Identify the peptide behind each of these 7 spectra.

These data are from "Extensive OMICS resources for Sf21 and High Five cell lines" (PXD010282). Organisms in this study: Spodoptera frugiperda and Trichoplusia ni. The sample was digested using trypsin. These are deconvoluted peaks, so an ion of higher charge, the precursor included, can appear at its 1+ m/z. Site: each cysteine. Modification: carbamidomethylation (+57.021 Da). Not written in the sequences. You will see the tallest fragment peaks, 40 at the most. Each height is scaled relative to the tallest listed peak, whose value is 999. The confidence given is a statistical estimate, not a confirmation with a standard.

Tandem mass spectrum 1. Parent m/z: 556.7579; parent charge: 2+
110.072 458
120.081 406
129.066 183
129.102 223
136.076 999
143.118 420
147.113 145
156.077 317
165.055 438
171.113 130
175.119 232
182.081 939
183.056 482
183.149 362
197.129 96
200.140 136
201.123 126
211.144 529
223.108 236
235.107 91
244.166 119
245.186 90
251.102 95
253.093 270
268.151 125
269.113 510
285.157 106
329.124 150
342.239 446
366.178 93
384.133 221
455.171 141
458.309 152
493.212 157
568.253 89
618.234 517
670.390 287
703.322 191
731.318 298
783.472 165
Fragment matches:
182.081	y1 +Y
269.113	y2 +S
235.107	b2 +YA
618.234	b5 +MHD
731.318	b6 +I
251.102	y2-H2O
703.322	a6
366.178	HDI internal
384.133	MHD internal
455.171	AMHD internal
110.072	immonium H
136.076	immonium Y
Suggested sequence: YAMHDILSY 0.99

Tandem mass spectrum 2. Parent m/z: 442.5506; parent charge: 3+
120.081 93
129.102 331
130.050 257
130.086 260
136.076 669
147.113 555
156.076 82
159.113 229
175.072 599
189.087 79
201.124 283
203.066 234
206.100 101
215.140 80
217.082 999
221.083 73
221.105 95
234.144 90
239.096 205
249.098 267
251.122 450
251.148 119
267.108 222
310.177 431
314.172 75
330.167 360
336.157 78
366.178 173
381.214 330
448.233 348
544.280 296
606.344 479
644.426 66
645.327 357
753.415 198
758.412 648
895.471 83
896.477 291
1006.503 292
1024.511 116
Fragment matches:
147.113	y1 +K
310.177	y2 +Y
381.214	y3 +A
544.280	y4 +Y
645.327	y5 +T
758.412	y6 +L
895.471	y7 +H
448.233	y7²⁺
1024.511	y8 +E
203.066	b2 +DS
129.102	y1-H2O
130.086	y1-NH3
1006.503	y8-H2O
175.072	a2
215.140	LT internal
249.098	EH-H2O internal
267.108	EH internal
336.157	TYA internal
366.178	VEH internal
136.076	immonium Y
Suggested sequence: DSVEHLTYAYK 0.99

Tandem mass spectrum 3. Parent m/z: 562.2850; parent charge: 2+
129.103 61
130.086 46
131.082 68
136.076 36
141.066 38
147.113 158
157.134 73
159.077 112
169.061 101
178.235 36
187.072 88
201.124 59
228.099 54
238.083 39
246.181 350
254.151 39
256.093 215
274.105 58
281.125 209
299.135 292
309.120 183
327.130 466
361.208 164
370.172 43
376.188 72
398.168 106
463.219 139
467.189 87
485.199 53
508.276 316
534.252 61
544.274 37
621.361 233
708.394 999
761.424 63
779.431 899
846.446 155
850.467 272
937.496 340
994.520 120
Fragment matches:
147.113	y1 +K
246.181	y2 +V
361.208	y3 +D
508.276	y4 +F
621.361	y5 +L
708.394	y6 +S
779.431	y7 +A
850.467	y8 +A
937.496	y9 +S
994.520	y10 +G
187.072	b2 +EG
274.105	b3 +S
129.103	y1-H2O
130.086	y1-NH3
761.424	y7-H2O
169.061	b2-H2O
256.093	b3-H2O
327.130	b4-H2O
398.168	b5-H2O
485.199	b6-H2O
159.077	a2
201.124	SL internal
376.188	LFD internal
463.219	SLFD internal
Suggested sequence: EGSAASLFDVK 0.99

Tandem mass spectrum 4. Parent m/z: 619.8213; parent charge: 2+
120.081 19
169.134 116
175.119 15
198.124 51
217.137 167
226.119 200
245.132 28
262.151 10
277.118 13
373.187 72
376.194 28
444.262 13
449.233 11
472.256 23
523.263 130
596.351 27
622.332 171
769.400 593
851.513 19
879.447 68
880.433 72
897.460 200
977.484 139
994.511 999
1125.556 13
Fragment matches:
175.119	y1 +R
262.151	y2 +S
376.194	y3 +N
523.263	y4 +F
622.332	y5 +V
769.400	y6 +F
897.460	y7 +Q
449.233	y7²⁺
994.511	y8 +P
1125.556	y9 +M
245.132	b2 +IM
977.484	b8
879.447	y7-H2O
880.433	y7-NH3
217.137	a2
198.124	PQ-CO internal
226.119	PQ internal
373.187	PQF internal
472.256	PQFV internal
120.081	immonium F
Suggested sequence: IMPQFVFNSR 0.99

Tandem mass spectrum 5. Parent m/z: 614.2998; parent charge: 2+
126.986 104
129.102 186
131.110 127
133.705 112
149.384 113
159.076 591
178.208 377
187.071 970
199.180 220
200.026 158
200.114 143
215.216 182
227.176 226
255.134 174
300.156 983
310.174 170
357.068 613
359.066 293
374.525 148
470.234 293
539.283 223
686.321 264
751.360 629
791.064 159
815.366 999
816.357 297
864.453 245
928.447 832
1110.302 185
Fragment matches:
310.174	y2 +YK
539.283	y5 +SAA
686.321	y6 +M(ox)
815.366	y7 +E
928.447	y8 +L
187.071	b2 +DA
300.156	b3 +L
129.102	y1-H2O
751.360	y7-CH4SO
864.453	y8-CH4SO
159.076	a2
199.180	LL-CO internal
227.176	LL internal
Suggested sequence: DALLEM(ox)SAAYK 0.99

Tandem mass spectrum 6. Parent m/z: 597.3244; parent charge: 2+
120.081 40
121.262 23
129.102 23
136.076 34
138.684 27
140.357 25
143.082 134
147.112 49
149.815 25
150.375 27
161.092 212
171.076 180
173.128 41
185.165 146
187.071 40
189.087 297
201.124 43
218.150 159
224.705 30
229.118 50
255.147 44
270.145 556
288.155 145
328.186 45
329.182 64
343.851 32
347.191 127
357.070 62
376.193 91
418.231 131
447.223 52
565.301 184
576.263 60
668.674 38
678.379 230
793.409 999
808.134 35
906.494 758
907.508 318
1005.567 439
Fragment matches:
147.112	y1 +K
218.150	y2 +A
347.191	y3 +E
418.231	y4 +A
565.301	y5 +F
678.379	y6 +L
793.409	y7 +D
906.494	y8 +L
1005.567	y9 +V
189.087	b2 +ST
288.155	b3 +V
129.102	y1-H2O
201.124	y2-NH3
329.182	y3-H2O
171.076	b2-H2O
270.145	b3-H2O
161.092	a2
229.118	LD internal
328.186	VLD internal
447.223	DLFA internal
120.081	immonium F
Suggested sequence: STVLDLFAEAK 0.99

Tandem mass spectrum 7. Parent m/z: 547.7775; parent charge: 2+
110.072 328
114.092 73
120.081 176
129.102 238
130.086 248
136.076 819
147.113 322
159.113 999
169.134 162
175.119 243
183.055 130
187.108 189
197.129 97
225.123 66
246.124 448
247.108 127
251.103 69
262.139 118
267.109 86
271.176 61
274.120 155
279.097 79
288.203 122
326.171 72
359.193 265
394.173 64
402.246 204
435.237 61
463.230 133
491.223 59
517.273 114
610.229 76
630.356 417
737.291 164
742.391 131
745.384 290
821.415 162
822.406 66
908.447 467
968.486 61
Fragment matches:
175.119	y1 +R
288.203	y2 +I
402.246	y3 +N
517.273	y4 +D
630.356	y5 +L
745.384	y6 +D
908.447	y7 +Y
187.108	b2 +SV
271.176	y2-NH3
159.113	a2
251.103	YD-CO internal
279.097	YD internal
136.076	immonium Y
Suggested sequence: SVYDLDNIR 0.99